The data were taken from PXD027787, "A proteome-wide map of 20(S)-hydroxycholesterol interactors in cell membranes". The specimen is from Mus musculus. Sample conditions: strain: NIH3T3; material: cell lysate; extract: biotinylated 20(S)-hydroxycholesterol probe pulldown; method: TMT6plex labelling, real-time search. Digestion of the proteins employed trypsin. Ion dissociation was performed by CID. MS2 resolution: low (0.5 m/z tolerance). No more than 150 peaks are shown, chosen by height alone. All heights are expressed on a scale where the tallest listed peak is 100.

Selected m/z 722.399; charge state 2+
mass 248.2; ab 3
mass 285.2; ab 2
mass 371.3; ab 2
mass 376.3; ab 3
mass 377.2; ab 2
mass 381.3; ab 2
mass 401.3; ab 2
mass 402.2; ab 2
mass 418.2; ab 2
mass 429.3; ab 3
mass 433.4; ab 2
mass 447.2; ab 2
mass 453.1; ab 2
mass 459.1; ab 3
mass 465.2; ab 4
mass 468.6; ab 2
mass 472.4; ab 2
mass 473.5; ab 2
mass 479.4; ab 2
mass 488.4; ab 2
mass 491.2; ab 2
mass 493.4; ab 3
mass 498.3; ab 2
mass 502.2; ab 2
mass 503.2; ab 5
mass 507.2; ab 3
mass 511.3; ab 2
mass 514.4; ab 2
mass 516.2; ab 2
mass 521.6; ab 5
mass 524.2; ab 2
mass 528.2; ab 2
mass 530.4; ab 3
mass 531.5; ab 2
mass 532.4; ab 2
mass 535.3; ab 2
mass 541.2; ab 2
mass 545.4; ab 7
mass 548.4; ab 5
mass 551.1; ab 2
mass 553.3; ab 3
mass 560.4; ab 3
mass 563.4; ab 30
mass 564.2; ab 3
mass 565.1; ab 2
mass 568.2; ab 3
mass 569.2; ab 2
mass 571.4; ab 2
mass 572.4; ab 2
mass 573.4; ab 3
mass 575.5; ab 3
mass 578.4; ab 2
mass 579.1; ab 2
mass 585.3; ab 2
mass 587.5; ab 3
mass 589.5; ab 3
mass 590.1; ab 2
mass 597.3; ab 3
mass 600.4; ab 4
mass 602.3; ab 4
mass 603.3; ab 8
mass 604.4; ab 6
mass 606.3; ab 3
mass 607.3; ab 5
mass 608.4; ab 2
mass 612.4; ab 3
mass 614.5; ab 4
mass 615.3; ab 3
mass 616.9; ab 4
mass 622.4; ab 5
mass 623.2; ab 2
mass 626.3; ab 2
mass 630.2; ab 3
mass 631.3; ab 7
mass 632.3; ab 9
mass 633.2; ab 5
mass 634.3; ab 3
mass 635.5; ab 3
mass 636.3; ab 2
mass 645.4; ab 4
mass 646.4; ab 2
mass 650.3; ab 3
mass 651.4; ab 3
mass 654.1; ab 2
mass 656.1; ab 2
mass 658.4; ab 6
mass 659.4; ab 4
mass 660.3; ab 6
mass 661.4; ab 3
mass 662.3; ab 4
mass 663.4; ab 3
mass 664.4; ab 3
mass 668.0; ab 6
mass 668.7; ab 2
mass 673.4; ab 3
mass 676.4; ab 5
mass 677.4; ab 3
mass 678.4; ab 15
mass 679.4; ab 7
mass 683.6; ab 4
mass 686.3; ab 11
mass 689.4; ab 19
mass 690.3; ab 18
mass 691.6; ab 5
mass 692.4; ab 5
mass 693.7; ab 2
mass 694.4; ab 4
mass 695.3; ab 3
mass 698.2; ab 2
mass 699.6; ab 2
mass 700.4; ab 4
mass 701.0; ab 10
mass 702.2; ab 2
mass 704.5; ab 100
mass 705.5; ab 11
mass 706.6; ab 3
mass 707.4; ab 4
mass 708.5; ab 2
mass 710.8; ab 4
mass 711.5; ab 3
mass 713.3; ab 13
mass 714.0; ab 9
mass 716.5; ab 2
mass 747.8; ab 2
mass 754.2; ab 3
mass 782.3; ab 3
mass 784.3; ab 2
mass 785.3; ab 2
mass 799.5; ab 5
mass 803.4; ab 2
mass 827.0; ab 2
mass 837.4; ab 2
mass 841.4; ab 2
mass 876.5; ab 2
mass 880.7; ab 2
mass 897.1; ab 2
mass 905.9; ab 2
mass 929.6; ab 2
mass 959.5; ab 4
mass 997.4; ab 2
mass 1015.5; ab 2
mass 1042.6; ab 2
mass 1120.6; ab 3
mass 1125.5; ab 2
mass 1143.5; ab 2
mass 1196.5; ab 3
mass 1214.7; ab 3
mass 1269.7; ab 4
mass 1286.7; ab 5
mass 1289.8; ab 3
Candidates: {"[TMT6plex]-AQSEHFINLR": 0.90}
Modifications: a TMT 6/10/11-plex tag on the N-terminus
Chemical formula: C61[13C]4H103N18[15N]O18
Theoretical neutral mass: 1442.7833 Da
Explained intensity: 10%
Cleavages seen: 5 of 9
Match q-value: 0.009
Protein match: Calpain-1 catalytic subunit (Capn1, O35350)
Protein positions: 471-480
Protein's organism: Mus musculus
Peak labels: 402.2 y(3)+ | 799.5 y(6)+ | 1015.5 y(8)+ | 1143.5 y(9)+ | 429.3 b(2)+ | 1042.6 b(7)+ | 1269.7 b(9)+ | 563.4 y(9)-H2O++ | 488.4 a(3)+ | 713.3 precursor-H2O++